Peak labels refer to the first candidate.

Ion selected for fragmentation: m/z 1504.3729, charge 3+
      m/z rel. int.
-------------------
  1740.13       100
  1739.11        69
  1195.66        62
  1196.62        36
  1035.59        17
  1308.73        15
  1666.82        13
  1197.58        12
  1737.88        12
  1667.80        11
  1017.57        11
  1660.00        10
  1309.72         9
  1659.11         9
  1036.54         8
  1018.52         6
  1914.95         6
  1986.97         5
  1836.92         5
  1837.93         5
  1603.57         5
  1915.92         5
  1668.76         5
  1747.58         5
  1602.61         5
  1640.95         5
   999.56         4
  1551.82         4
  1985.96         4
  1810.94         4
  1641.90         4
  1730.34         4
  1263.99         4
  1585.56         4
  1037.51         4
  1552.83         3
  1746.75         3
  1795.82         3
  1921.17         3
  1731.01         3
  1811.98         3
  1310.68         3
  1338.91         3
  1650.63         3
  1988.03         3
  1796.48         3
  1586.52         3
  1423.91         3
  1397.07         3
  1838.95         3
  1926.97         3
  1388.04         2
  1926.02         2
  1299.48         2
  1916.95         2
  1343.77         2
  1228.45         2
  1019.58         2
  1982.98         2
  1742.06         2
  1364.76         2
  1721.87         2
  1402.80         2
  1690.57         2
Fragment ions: 1739.11 is y31²⁺; 1195.66 is y10; 1196.62 is y10 iso1; 1035.59 is b8; 1308.73 is y11; 1666.82 is y14; 1737.88 is y15; 1667.80 is y14 iso1; 1017.57 is b8-H2O; 1309.72 is y11 iso1; 1659.11 is b29²⁺; 1036.54 is b8 iso1; 1018.52 is b8-H2O iso1; 1914.95 is b16; 1986.97 is b17 iso1; 1836.92 is y16; 1837.93 is y16 iso1; 1915.92 is b16 iso1; 1551.82 is y13; 1985.96 is b17; 1585.56 is y28²⁺; 1552.83 is y13 iso1; 1690.57 is y30²⁺
Match: M(ox)FETFSYLPPLSDEQIAAQVDYIVAN(deam)GWIPC(cam)LEFAESDK
Chance of being right: 85%
PTMs: oxidation on M1, deamidation on N26 and carbamidomethylation on C31; Elemental formula: C206H300N44O66S2; Monoisotopic mass: 4510.0913 Da; Explained intensity: 57%; Bonds covered: 11 of 38; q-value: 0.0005; Source protein: Ribulose bisphosphate carboxylase small subunit, chloroplastic 2 (RBCS2, P08475); Species: Chlamydomonas reinhardtii; Neutral mass: 4510.097 Da; Order not fixed by the main ion series: M1-L8, P10-L11, S12-I16, A18-I23, G27-W28, P30-K39

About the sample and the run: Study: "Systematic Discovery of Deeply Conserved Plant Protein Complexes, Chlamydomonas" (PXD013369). Sampled organism(s): Chlamydomonas reinhardtii. Native lysis (liquid N2 grinding, freeze-thaw, NP40 buffer, sonication) or CelLytic PN nuclear extraction; SEC (BioSep-SEC-s4000) or mixed-bed ion exchange (PolyWAX-PolyWAX-PolyCAT); trypsin digestion (SP3 or in solution); C18 desalting; 75 min topspeed CID LC-MS/MS on Orbitrap Fusion or Fusion Lumos. Protease used: trypsin. Ions fragmented via CID. Fragment tolerance: 0.5 m/z.